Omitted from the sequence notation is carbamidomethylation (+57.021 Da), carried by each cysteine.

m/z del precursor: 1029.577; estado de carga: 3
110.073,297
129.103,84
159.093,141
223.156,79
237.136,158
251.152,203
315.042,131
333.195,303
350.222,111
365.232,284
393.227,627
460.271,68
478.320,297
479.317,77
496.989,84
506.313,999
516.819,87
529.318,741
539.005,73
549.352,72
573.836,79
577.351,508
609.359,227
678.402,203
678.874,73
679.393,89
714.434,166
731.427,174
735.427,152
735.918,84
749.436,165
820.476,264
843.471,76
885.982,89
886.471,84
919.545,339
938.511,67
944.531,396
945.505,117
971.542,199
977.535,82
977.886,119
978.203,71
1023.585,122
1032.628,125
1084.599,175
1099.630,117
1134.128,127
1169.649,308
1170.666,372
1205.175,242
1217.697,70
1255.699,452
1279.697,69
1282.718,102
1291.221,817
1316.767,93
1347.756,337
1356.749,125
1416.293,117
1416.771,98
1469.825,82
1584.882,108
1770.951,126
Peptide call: GVVHLATAAVLNAVWDLWAKQEGKPVWK (0.99)
Molecular formula: C146H224N38O36
Bond coverage: 22 of 27
Peak identities:
110.073,297 <immonium H>
129.103,84 <a2+>
159.093,141 <immonium W>
223.156,79 <internal-HL-CO>
237.136,158 <internal-VH>
251.152,203 <internal-HL>
315.042,131 <?>
333.195,303 <y2+>
350.222,111 <internal-VHL>
365.232,284 <a4+>
393.227,627 <b4+>
460.271,68 <b10++>
478.320,297 <a5+>
479.317,77 <?>
496.989,84 <?>
506.313,999 <b5+>
516.819,87 <b11++>
529.318,741 <y4+>
539.005,73 <?>
549.352,72 <a6+>
573.836,79 <b12++>
577.351,508 <b6+>
609.359,227 <b13++>
678.402,203 <b7+>
678.874,73 <y11++>
679.393,89 <?>
714.434,166 <y6+>
731.427,174 <b8-H2O+>
735.427,152 <y12++>
735.918,84 <?>
749.436,165 <b8+>
820.476,264 <b9+>
843.471,76 <y7+>
885.982,89 <y14++>
886.471,84 <?>
919.545,339 <b10+>
938.511,67 <?>
944.531,396 <y25+++>
945.505,117 <?>
971.542,199 <y8+>
977.535,82 <?>
977.886,119 <?>
978.203,71 <?>
1023.585,122 <parent-H2O+++>
1032.628,125 <b11+>
1084.599,175 <y18++>
1099.630,117 <y9+>
1134.128,127 <y19++>
1169.649,308 <y20++>
1170.666,372 <y10+>
1205.175,242 <y21++>
1217.697,70 <b13+>
1255.699,452 <y22++>
1279.697,69 <b24++>
1282.718,102 <y23-NH3++>
1291.221,817 <y23++>
1316.767,93 <b14+>
1347.756,337 <y24++>
1356.749,125 <y11+>
1416.293,117 <y25++>
1416.771,98 <?>
1469.825,82 <y12+>
1584.882,108 <y13+>
1770.951,126 <y14+>

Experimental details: Species of origin: Homo sapiens. The proteins were cleaved with trypsin. The method of fragmentation was HCD.